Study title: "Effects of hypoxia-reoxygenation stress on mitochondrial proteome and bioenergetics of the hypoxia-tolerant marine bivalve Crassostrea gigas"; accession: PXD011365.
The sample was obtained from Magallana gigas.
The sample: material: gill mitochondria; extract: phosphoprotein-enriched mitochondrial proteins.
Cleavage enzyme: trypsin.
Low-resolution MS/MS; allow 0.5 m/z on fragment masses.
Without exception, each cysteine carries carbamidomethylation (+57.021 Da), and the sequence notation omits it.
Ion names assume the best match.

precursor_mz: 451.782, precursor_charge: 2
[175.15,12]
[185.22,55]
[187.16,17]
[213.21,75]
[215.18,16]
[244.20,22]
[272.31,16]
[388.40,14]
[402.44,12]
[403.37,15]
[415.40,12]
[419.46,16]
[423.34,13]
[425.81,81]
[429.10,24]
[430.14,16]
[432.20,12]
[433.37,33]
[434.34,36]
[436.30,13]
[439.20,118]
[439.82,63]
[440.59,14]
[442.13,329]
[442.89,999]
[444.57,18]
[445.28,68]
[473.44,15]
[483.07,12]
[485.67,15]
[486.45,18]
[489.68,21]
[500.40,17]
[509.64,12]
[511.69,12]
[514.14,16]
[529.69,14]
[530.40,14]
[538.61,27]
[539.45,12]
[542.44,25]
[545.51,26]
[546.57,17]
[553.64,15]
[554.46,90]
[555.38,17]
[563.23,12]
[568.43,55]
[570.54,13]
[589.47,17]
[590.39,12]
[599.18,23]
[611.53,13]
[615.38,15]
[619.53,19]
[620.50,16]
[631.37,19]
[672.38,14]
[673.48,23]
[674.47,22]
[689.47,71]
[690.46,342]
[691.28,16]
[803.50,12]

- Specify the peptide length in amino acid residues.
  Its length is 8 residues.

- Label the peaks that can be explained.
  690.46	y6
213.21	b2 +VL
542.44	b5 +TEV
673.48	y6-NH3
185.22	a2
442.89	p-H2O++
691.28	y6 isotope

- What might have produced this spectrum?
  VLTEVITK (very likely, 95%)

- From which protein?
  Large ribosomal subunit protein eL31 (CGI_10024289, K1R5G4), residues 15 to 22 (other genes whose proteins hold it: 7).

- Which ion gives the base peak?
  The ion observed at m/z 442.89 is p-H2O++. It represents the whole peptide after loss of water.